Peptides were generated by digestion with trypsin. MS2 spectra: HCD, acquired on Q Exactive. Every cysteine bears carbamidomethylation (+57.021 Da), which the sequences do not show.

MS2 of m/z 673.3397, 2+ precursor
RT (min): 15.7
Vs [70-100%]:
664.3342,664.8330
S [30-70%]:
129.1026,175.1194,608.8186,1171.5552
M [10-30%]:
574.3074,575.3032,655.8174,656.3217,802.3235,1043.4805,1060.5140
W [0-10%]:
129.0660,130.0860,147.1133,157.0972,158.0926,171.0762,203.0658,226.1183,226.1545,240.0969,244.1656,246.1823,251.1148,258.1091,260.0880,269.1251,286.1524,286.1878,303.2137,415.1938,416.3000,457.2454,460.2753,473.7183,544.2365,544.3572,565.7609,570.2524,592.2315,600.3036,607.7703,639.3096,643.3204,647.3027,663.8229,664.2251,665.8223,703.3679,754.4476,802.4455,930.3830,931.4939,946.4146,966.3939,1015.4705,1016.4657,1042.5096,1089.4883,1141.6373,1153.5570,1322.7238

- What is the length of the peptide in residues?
  The peptide is 10 residues long.

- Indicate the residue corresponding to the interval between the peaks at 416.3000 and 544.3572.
  Gap: 128.0572 | Match: glutamine (Q) | Residue mass: 128.0586

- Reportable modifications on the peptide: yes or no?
  No, nothing to report.

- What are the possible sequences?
  EREEEEQLKR
ID confidence: 0.99

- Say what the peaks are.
  - y1, 175.1194
- y2, 303.2137
- y3, 416.3000
- y4, 544.3572
- y6, 802.4455
- y7, 931.4939
- y8, 1060.5140
- y9^2+, 608.8186
- b2, 286.1524
- b3, 415.1938
- b4, 544.2365
- b6, 802.3235
- b7, 930.3830
- b8, 1043.4805
- b9, 1171.5552
- y1-17, 158.0926
- y2-17, 286.1878
- y7-18^2+, 457.2454
- y8-18, 1042.5096
- y9-17^2+, 600.3036
- b2-17, 269.1251
- b9-18, 1153.5570
- a8, 1015.4705
- parent-18^2+, 664.3342
- parent-17^2+, 664.8330
- int. EQ-18, 240.0969
- int. EQ, 258.1091

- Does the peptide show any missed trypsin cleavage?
  2, on the C-terminal side of R2 and K9.

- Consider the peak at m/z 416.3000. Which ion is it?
  Assignment for m/z 416.3000: y3, i.e. the last 3 residues (LKR), charge 1+.

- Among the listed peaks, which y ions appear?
  y1, y2, y3, y4, y6, y7, y8 and y9.

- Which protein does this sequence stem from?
  Gap junction alpha-3 protein (GJA3, Q9Y6H8), residues 108 to 117.